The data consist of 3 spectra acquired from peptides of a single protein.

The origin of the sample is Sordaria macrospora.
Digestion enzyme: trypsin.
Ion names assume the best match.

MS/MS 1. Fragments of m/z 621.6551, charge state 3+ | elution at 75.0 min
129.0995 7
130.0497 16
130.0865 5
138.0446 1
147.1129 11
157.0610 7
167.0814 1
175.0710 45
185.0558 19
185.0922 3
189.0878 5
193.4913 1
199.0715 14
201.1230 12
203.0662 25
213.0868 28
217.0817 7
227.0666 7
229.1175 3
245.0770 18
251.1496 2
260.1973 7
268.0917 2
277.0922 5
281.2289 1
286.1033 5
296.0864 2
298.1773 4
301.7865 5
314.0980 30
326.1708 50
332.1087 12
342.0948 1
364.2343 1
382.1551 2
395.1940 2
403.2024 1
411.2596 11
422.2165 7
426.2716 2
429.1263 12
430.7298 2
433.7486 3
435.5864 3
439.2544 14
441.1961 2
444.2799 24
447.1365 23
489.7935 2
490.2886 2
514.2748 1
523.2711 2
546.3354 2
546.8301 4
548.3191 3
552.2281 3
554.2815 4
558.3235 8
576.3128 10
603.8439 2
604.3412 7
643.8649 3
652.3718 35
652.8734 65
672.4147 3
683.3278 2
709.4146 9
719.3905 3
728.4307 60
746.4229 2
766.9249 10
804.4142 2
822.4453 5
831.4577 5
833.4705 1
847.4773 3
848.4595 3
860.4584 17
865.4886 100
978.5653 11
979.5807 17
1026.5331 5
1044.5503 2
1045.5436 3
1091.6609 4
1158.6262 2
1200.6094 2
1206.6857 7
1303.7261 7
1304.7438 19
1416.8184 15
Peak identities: {"y1": 147.1129, "y2": 260.1973, "y4": 444.2799, "y5": 558.3235, "y7": 728.4307, "y8": 865.4886, "y9": 978.5653, "y9^2": 489.7935, "y10": 1091.6609, "y10^2": 546.3354, "y11": 1206.6857, "y11^2": 603.8439, "y12": 1303.7261, "y12^2": 652.3718, "y13": 1416.8184, "b2": 203.0662, "b3": 332.1087, "b4": 447.1365, "y1-17": 130.0865, "y4-18": 426.2716, "y8-18": 847.4773, "y8-17": 848.4595, "y12-17^2": 643.8649, "y15-17^2": 822.4453, "b2-18": 185.0558, "b3-18": 314.0980, "b4-18": 429.1263, "a2": 175.0710, "internal PS-18": 167.0814, "internal PS": 185.0922, "internal SE-28": 189.0878, "internal SE-18": 199.0715, "internal SL": 201.1230, "internal PD": 213.0868, "internal SE": 217.0817, "internal ED-18": 227.0666, "internal DL": 229.1175, "internal ED": 245.0770, "internal IH": 251.1496, "internal PSL": 298.1773, "internal DLP": 326.1708, "internal LIH": 364.2343, "internal HGLN": 422.2165, "internal LPDL": 439.2544, "internal DLPD": 441.1961, "internal PDLIH": 576.3128}
Proposed sequence: DSEDLPDLIHGLNPSLK (99%)

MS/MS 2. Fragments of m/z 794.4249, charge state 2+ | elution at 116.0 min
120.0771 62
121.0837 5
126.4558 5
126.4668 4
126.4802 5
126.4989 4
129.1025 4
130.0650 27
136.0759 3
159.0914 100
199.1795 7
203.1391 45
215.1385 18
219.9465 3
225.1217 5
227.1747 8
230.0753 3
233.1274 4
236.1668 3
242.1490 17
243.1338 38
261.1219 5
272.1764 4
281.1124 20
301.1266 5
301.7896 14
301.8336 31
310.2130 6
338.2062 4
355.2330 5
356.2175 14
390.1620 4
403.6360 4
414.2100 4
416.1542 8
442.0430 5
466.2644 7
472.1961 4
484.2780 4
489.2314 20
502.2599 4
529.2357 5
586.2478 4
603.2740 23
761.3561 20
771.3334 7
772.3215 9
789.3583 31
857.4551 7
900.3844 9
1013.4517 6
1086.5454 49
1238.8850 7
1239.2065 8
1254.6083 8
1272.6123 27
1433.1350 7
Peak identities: {"y2": 203.1391, "b2": 243.1338, "b3": 356.2175, "b4": 484.2780, "b9": 1086.5454, "b2-18": 225.1217, "b3-18": 338.2062, "b4-18": 466.2644, "b10-18": 1254.6083, "a2": 215.1385, "internal LI-28": 199.1795, "internal LI": 227.1747, "internal DN": 230.0753, "internal PY-28": 233.1274, "internal IQ": 242.1490, "internal PY": 261.1219, "internal NW": 301.1266, "internal LIQ": 355.2330, "internal NWL": 414.2100, "internal DNW": 416.1542, "internal PYLD": 489.2314, "internal PYLDN": 603.2740, "internal PYLDNW": 789.3583, "Y immonium": 136.0759, "W immonium": 159.0914}
Proposed sequence: ELIQPYLDNWLLA (99%)

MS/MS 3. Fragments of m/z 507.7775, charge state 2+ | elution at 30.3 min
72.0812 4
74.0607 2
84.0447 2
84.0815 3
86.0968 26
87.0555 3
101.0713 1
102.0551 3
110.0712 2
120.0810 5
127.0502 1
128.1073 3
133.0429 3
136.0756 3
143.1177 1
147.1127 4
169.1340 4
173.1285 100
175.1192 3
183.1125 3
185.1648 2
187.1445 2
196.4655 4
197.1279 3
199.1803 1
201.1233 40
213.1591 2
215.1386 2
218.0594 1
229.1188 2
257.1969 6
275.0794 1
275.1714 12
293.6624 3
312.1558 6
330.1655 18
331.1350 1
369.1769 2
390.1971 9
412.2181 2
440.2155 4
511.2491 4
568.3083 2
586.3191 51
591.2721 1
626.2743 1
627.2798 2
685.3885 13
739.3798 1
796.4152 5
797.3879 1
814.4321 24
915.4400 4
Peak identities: {"y1": 147.1127, "y3": 275.1714, "y4": 390.1971, "y6": 586.3191, "y6^2": 293.6624, "y7": 685.3885, "y8": 814.4321, "b2": 201.1233, "b3": 330.1655, "y6-18": 568.3083, "y8-18": 796.4152, "b2-18": 183.1125, "b3-18": 312.1558, "a2": 173.1285, "internal VP-28": 169.1340, "internal VP": 197.1279, "internal EV": 229.1188, "internal PVDG": 369.1769, "internal PVDGA": 440.2155, "V immonium": 72.0812, "E-18 immonium": 84.0447, "K-17 immonium": 84.0815, "L/I immonium": 86.0968, "E immonium": 102.0551}
Proposed sequence: SIEVPVDGAK (99%)

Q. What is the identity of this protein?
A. Alpha-galactosidase (SMACR_05810, A0A8S8ZLT1).

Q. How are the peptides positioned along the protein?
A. DSEDLPDLIHGLNPSLK (135-151), SIEVPVDGAK (166-175), ELIQPYLDNWLLA (509-521).

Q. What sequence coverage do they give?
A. 5% of the protein: 40 of 874 residues.